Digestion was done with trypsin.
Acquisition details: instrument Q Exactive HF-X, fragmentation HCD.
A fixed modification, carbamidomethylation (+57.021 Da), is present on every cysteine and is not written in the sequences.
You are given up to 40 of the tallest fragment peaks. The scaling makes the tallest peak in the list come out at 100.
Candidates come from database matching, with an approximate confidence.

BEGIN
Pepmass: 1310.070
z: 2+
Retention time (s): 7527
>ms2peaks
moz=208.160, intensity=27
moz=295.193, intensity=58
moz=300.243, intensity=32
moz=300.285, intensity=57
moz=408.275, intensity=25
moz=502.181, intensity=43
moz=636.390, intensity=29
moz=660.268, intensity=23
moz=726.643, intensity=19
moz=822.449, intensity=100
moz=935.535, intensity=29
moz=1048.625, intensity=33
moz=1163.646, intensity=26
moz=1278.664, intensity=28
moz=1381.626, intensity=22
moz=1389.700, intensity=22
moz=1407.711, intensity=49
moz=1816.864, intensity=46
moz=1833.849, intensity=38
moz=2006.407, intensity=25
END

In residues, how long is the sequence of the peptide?
Number of residues: 23.

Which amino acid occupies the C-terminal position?
Lysine (K)

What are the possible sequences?
AADEDWDS[Phospho]ELEDDLLGEDLLSGK[Label:2H(4)], probability 90%

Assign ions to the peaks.
208.160 is y2; 295.193 is y3; 408.275 is y4; 502.181 is b5; 636.390 is y6; 822.449 is y8; 935.535 is y9; 1048.625 is y10; 1163.646 is y11; 1278.664 is y12; 1389.700 is y13-H2O; 1407.711 is y13; 1816.864 is y16

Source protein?
RNA-binding protein 33 (RBM33, Q96EV2), residues 34 to 56.

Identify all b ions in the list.
b5.